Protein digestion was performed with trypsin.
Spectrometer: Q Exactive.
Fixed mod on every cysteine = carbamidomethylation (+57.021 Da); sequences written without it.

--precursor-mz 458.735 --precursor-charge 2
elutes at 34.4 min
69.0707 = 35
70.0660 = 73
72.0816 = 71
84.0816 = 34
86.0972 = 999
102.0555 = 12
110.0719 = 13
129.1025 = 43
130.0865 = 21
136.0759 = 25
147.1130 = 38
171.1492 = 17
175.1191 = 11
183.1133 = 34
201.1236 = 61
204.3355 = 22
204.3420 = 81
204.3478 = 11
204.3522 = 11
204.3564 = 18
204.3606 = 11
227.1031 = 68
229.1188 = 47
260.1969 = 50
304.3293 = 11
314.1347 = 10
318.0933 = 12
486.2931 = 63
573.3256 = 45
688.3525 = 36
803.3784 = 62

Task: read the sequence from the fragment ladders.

A neutral mass of 915.455 Da follows from the precursor at m/z 458.735 with charge 2+.

We read the y series from the C-terminus, starting from water plus a proton (19.018):
y1 147.1130: +128.0952 = K
y2 260.1969: +113.0839 = L/I
y4 486.2931: +226.0962 = a gap consistent with E + P
y5 573.3256: +87.0325 = S
y6 688.3525: +115.0269 = D
y7 803.3784: +115.0259 = D
Last y ion to whole peptide (MH+): 113.08 = L/I

These singly charged ions give only part of the sequence: LDDS<gap 226.0962>LK. Leu and Ile weigh the same, so both are written L.

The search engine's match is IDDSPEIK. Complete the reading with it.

Gap 226.0962 -> PE (226.095)
Whole peptide: calculated 915.455 Da, measured 915.455.

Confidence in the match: 99%
Peak identities: y(1) at 147.11, y(2) at 260.20, y(4) at 486.29, y(5) at 573.33, y(6) at 688.35, y(7) at 803.38, b(2) at 229.12, y(1)-18 at 129.10, y(1)-17 at 130.09, a(2) at 201.12, int PE at 227.10, int SPE at 314.13, int DDS at 318.09, P immonium at 70.07, K-17 immonium at 84.08, L/I immonium at 86.10, E immonium at 102.06